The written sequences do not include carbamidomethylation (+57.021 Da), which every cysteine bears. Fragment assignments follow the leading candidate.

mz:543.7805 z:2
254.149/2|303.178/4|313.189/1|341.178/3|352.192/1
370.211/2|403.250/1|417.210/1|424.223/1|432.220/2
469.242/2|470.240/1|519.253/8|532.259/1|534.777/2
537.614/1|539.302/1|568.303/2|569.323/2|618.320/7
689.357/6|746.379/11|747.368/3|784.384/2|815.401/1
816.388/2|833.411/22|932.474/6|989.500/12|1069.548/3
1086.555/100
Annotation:
303.178,y2 +QR
432.220,y3 +E
519.253,y4 +S
618.320,y5 +V
689.357,y6 +A
746.379,y7 +G
833.411,y8 +S
417.210,y8++
932.474,y9 +V
989.500,y10 +G
254.149,b3 +PGV
341.178,b4 +S
469.242,b6 +GA
568.303,b7 +V
784.384,b9 +SE
815.401,y8-H2O
816.388,y8-NH3
313.189,a4
534.777,precursor-H2O++
1086.555,precursor
Putative IDs:
* PGVSGAVSEQR (99%)
Molecular formula: C44H75N15O17
Monoisotopic mass: 1085.5465 Da
Mass error: -0.1 ppm
Backbone bonds with an ion: 9 of 10
Organism: Caulobacter vibrioides
Neutral mass: 1085.546 Da

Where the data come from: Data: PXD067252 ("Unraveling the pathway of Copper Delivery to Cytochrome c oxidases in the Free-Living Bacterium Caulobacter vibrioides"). The biological material was derived from Caulobacter vibrioides NA1000. Sample details: strain: NA1000; material: whole cells. Peptides were produced with trypsin as the protease. Which instrument? timsTOF Pro.